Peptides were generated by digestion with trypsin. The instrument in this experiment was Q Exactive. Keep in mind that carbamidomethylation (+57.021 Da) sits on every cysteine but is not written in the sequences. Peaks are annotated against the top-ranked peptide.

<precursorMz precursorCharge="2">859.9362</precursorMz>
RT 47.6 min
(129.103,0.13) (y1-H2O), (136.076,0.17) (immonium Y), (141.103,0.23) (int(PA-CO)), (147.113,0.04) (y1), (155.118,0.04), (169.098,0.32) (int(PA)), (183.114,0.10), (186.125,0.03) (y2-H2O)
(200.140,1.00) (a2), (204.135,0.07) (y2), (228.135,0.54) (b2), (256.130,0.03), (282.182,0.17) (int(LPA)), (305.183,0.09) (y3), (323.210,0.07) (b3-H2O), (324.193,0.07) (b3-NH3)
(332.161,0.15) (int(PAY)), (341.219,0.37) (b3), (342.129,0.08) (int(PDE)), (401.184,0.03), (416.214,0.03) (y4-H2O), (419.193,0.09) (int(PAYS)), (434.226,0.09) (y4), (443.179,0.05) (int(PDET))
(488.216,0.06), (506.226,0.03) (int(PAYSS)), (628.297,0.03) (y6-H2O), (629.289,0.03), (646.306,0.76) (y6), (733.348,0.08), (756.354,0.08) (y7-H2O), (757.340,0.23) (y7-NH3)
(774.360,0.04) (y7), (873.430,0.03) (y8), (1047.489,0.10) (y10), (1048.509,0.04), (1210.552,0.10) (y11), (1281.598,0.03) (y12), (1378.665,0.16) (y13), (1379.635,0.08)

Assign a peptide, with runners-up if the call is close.
NLLPAYSSVQPDETGK
Probability correct: 99%
Other possibilities: none

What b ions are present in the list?
b2 and b3.

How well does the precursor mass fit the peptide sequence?
Theoretical m/z = 859.9334, thus error = +3.2 ppm.

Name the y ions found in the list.
y1, y2, y3, y4, y6, y7, y8, y10, y11, y12 and y13.